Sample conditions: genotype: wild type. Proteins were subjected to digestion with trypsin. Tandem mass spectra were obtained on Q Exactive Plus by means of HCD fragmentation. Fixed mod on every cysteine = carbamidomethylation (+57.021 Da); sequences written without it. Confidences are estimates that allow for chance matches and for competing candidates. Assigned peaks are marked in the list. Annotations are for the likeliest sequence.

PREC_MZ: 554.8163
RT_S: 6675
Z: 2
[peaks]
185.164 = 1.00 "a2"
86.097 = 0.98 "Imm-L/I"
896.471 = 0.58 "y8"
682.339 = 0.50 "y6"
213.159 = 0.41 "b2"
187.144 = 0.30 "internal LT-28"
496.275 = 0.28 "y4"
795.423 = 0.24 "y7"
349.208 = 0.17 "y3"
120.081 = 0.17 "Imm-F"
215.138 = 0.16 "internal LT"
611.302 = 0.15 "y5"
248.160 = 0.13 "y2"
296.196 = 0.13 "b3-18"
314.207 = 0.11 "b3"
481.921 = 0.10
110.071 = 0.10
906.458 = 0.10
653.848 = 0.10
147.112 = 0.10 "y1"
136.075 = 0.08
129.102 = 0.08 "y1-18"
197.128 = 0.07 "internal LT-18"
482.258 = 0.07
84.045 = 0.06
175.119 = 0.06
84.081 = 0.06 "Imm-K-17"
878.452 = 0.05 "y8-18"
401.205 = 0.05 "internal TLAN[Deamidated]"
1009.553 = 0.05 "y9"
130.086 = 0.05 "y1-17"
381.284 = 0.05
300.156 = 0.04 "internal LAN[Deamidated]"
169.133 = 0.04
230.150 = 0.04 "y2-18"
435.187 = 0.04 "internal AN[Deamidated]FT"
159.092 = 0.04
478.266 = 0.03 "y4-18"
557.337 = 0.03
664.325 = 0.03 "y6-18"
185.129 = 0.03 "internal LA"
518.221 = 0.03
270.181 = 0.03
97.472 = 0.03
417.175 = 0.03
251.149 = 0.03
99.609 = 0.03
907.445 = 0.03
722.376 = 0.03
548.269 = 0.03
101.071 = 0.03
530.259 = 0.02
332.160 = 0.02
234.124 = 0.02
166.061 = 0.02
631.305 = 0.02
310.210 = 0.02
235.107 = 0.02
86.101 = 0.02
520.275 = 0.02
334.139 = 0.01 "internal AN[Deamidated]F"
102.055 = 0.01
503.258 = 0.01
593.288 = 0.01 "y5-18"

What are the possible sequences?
{"VLTLAN[Deamidated]FTTK": "99%"}

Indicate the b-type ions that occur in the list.
b2 and b3.

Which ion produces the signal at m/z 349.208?
Ion: y3. m/z: 349.208. Corresponds to the last 3 residues (TTK), charge 1+.

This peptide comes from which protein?
Thy-1 membrane glycoprotein (Thy1, P01831), residues 89 to 98.

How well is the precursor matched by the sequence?
Using the theoretical m/z of 554.8161, one obtains an error of +0.4 ppm.